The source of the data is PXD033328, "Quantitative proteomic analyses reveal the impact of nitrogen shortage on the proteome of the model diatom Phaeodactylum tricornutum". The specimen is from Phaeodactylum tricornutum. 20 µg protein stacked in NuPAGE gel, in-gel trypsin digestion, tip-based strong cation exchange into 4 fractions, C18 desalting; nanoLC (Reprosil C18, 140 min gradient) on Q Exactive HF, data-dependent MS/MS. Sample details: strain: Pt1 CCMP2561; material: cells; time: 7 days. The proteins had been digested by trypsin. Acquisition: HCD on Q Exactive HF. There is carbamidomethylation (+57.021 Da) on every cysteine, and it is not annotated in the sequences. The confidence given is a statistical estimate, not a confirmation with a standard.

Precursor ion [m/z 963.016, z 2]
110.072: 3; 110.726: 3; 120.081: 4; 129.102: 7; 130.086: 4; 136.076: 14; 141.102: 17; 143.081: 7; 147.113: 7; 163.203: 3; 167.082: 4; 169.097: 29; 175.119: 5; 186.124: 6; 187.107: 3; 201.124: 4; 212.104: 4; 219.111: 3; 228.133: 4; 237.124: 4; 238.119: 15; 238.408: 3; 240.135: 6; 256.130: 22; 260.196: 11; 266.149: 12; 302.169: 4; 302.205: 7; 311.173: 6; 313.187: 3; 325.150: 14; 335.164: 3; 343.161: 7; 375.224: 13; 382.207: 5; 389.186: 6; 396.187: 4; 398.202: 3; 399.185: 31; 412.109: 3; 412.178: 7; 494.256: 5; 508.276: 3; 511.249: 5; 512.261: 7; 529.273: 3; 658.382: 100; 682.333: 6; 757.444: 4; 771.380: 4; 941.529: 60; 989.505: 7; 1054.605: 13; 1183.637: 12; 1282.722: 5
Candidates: {"AAAPASSSVELPSVPSVDLK": "99%"}
Modified residues: none
Formula: C84H141N21O30
Calculated mass: 1924.0153 Da
Matched intensity: 70%
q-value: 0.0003
From protein: Uncharacterized protein (PHATRDRAFT_49964, B7GCG4)
Position in protein: 210-229
Measured neutral mass: 1924.017 Da
Order taken from the database: A3-P4, P12-S13, P15-V17
Assigned peaks:
147.11,y1
260.20,y2
375.22,y3
658.38,y6
757.44,y7
941.53,y9
1054.61,y10
1183.64,y11
1282.72,y12
143.08,b2
311.17,b4
382.21,b5
129.10,y1-H2O
130.09,y1-NH3
186.12,a3
141.10,AP-CO internal
169.10,AP internal
187.11,SV internal
238.12,PAS-H2O internal
240.14,AAP internal
256.13,PAS internal
343.16,PASS internal
399.19,PSVD internal